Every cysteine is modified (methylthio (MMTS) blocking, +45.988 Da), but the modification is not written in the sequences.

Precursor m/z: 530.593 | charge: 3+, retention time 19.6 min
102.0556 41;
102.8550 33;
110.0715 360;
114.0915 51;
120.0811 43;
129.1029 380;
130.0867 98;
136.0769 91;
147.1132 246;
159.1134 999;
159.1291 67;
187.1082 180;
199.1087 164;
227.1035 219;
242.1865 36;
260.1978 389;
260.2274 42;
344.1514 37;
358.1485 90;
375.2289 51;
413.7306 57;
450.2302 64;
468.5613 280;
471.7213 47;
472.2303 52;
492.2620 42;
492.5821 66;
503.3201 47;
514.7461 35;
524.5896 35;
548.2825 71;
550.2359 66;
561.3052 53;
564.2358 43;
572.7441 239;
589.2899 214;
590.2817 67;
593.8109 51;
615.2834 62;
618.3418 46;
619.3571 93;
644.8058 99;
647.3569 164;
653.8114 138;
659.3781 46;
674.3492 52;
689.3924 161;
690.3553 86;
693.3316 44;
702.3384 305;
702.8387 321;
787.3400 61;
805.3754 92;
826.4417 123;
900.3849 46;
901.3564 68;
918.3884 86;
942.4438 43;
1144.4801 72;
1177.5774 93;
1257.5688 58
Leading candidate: SVPEMGYHADKDLK
Posterior probability: 99%
Modifications: none
Calculated mass: 1588.7555 Da
Intensity explained: 70%
Bond coverage: 10 of 13
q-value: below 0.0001
Protein match: Long-chain-fatty-acid--CoA ligase 2 (FAA2, P39518)
Protein positions: 526-539
Organism: Saccharomyces cerevisiae
Residues the ladder does not order: S1-V2, M5-Y7
Fragment annotation:
102.06: imm(E)
110.07: imm(H)
129.10: y1-H2O
130.09: y1-NH3
136.08: imm(Y)
147.11: y1
159.11: a2
187.11: b2
199.11: internal PE-CO
227.10: internal PE
242.19: y2-H2O
260.20: y2
375.23: y3
413.73: y7^2
468.56: y12^3
503.32: y4
524.59: precursor-H2O^3
589.29: y10^2
618.34: y5
644.81: y11-H2O^2
653.81: y11^2
689.39: y6
693.33: y12-H2O^2
702.34: y12^2
702.84: y12^2 isotope
826.44: y7
1177.58: y10

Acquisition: Derived from Saccharomyces cerevisiae. Sample details: material: mitochondria; method: Orbitrap Exploris 480, DDA positive mode. The digestion used trypsin.